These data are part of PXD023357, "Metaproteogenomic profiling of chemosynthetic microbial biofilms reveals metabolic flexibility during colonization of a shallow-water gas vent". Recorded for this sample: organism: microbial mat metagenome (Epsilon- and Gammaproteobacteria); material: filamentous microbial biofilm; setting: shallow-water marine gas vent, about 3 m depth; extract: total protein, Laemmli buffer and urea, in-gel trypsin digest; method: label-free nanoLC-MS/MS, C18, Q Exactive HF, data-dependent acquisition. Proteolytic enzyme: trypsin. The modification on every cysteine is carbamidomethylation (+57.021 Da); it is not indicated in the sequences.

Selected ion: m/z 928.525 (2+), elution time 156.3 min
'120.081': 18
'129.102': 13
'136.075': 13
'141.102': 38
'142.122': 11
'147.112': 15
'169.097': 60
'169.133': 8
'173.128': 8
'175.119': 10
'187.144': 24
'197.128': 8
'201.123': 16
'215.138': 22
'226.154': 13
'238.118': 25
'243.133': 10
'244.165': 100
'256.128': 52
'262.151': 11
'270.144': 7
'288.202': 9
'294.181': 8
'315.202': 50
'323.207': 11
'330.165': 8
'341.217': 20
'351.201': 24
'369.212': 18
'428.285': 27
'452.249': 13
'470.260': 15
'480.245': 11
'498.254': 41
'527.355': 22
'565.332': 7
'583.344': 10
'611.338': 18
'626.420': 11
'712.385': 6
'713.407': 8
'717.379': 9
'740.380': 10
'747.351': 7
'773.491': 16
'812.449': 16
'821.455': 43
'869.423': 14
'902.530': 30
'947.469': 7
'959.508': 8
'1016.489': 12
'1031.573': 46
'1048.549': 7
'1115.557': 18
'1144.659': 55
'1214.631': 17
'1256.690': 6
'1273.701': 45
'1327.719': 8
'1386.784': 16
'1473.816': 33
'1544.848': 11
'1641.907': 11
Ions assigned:
147.112 y1+ +K
244.165 y2+ +P
315.202 y3+ +A
428.285 y4+ +L
527.355 y5+ +V
626.420 y6+ +V
773.491 y7+ +F
902.530 y8+ +E
1031.573 y9+ +E
1144.659 y10+ +L
1273.701 y11+ +E
1386.784 y12+ +L
1473.816 y13+ +S
1544.848 y14+ +A
1641.907 y15+ +P
821.455 y15++
215.138 b2+ +LT
470.260 b5+ +PAS
583.344 b6+ +L
712.385 b7+ +E
129.102 y1-H2O+
226.154 y2-H2O+
812.449 y15-H2O++
197.128 b2-H2O+
294.181 b3-H2O+
452.249 b5-H2O+
565.332 b6-H2O+
187.144 a2+
141.102 PA-CO internal
169.097 PA internal
173.128 SL-CO internal
201.123 SL internal
238.118 PAS-H2O internal
243.133 LE internal
256.128 PAS internal
270.144 TPA internal
330.165 SLE internal
369.212 PASL internal
498.254 PASLE internal
611.338 PASLEL internal
120.081 imm(F)
Best match: LTPASLELEEFVVLAPK
Match probability: 0.99
Mods: none
Chemical formula: C87H142N18O26
Theoretical neutral mass: 1855.0343 Da
Intensity explained: 80%